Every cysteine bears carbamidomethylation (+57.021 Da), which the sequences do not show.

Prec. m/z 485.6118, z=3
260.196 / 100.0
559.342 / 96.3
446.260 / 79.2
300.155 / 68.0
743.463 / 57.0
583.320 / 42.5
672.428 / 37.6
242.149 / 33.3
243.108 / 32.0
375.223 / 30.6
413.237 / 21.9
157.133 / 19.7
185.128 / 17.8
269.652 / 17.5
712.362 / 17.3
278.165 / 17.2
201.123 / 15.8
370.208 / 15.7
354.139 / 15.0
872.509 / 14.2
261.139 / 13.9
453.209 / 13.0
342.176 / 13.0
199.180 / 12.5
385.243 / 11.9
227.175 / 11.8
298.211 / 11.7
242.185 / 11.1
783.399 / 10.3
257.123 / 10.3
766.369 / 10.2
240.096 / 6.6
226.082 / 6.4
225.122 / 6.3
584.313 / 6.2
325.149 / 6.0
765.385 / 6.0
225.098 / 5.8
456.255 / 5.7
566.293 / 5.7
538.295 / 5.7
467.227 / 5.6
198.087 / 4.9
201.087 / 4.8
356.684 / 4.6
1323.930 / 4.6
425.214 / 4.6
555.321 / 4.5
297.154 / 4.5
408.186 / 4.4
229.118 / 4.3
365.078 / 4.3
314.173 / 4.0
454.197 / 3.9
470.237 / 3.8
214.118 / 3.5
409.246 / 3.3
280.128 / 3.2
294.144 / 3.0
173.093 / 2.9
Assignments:
* 157.133 = internal-AL-CO
* 173.093 = internal-EA-CO
* 185.128 = internal-AL
* 199.180 = internal-LL-CO
* 201.087 = internal-EA
* 201.123 = internal-VE-CO
* 214.118 = internal-NV
* 225.122 = b2-NH3
* 227.175 = internal-LL
* 229.118 = internal-VE
* 242.149 = b2
* 242.185 = y2-H2O
* 243.108 = internal-QN
* 257.123 = internal-QQ
* 260.196 = y2
* 298.211 = internal-ALL
* 300.155 = internal-VEA
* 342.176 = internal-QNV
* 370.208 = b3
* 375.223 = y3
* 413.237 = internal-VEAL
* 446.260 = y4
* 467.227 = b4-NH3
* 470.237 = internal-QQNV
* 555.321 = a5
* 559.342 = y5
* 566.293 = b5-NH3
* 583.320 = b5
* 672.428 = y6
* 712.362 = b6
* 743.463 = y7
* 765.385 = b7-H2O
* 766.369 = b7-NH3
* 783.399 = b7
* 872.509 = y8
Suggested sequence: LQQNVEALLADLK
Estimated confidence: 0.99
Alternatives: nothing close
Mods: none
Elemental formula: C64H111N17O21
Calculated monoisotopic mass: 1453.8140 Da
Explained intensity: 82%
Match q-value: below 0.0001
Organism: Pseudomonas aeruginosa
Residues whose order the peaks leave open: L1-Q2, N4-V5, L12-K13

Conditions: Taxonomy: Pseudomonas aeruginosa PAO1. Sample conditions: material: cells; medium: M9 minimal medium; time: 16 h (mid-log phase). Digestion protease: trypsin. These spectra were measured on Q Exactive.